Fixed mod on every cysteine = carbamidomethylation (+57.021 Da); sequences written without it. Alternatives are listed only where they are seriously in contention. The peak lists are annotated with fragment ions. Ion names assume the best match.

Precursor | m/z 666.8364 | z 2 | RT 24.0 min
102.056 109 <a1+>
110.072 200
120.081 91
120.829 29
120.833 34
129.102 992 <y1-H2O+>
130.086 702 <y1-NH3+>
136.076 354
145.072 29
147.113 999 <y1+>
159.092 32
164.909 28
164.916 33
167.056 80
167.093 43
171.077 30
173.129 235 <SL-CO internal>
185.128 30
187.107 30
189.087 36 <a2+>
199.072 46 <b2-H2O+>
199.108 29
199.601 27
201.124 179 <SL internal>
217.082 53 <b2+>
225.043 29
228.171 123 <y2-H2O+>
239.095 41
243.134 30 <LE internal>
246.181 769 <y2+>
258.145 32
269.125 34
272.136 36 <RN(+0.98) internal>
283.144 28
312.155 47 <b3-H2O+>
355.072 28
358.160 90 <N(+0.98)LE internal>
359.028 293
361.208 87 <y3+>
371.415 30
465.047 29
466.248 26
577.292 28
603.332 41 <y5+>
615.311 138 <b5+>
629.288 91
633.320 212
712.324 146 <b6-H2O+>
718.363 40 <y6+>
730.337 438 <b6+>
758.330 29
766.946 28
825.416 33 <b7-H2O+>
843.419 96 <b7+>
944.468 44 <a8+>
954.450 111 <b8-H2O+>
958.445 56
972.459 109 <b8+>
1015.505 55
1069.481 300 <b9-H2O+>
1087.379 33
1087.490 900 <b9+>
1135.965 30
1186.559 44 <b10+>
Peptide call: ESLERN(+0.98)LEDVK [0.99]
PTMs: deamidation on N6 | Molecular formula: C55H93N15O23 | Matched intensity: 76% | Cleavages seen: 7 of 10 | Protein: Keratin, type I cytoskeletal 20 (Krt20, Q9D312) | Protein positions: 315-325 | Precursor neutral mass: 1331.658 Da

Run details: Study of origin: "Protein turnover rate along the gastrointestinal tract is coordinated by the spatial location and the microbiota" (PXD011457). Species of origin: Mus musculus. Protease: trypsin. The fragments were produced by HCD.